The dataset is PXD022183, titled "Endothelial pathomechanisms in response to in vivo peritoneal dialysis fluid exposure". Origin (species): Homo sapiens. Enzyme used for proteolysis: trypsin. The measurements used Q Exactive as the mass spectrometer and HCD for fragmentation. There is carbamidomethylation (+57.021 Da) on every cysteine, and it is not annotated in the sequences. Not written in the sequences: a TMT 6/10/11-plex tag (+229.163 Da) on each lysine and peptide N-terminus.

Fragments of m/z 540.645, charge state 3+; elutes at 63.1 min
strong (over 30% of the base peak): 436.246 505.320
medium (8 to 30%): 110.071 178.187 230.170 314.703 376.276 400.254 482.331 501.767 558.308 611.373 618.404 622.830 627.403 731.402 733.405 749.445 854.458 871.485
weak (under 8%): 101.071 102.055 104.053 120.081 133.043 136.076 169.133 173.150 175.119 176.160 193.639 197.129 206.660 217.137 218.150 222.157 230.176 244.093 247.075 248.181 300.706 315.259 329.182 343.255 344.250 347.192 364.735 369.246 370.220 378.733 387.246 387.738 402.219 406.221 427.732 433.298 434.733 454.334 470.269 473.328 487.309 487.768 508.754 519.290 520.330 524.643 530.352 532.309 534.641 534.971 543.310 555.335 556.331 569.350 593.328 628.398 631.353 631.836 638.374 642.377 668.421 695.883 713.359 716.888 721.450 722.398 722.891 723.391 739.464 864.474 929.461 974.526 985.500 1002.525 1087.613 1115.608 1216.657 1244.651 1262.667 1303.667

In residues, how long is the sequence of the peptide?
9 residues long.

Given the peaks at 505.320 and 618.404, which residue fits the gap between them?
Subtraction gives 113.084, which matches the residue mass of leucine or isoleucine (L/I) (113.084).

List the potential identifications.
RIEQDMLEK (prob. 99%)

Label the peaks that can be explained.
{"436.246": "b5++", "505.320": "y2", "376.276": "y1", "618.404": "y3", "230.170": "whole tag", "854.458": "b5-NH3", "749.445": "y4", "871.485": "b5", "501.767": "b6++", "314.703": "b3++", "611.373": "b3-NH3", "558.308": "b7++", "622.830": "b8++", "482.331": "b2-NH3", "487.309": "y2-H2O", "985.500": "b6-NH3", "628.398": "b3", "1002.525": "b6", "104.053": "Imm-M", "534.971": "parent-NH3+++", "378.733": "b4++", "427.732": "b5-NH3++", "1244.651": "b8", "102.055": "Imm-E", "534.641": "parent-H2O+++", "1087.613": "a7", "1216.657": "y8-H2O", "193.639": "b1++", "864.474": "y5", "487.768": "y6-H2O++", "1115.608": "b7", "244.093": "internal-QD", "974.526": "y6-H2O", "101.071": "Imm-Q", "370.220": "b4-NH3++", "247.075": "internal-DM"}

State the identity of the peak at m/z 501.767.
You are looking at b6++ at m/z 501.767, which corresponds to the first 6 residues (RIEQDM), charge 2+.

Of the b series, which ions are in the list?
b1, b3, b4, b5, b6, b7 and b8.

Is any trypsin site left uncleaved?
1 found, after R1.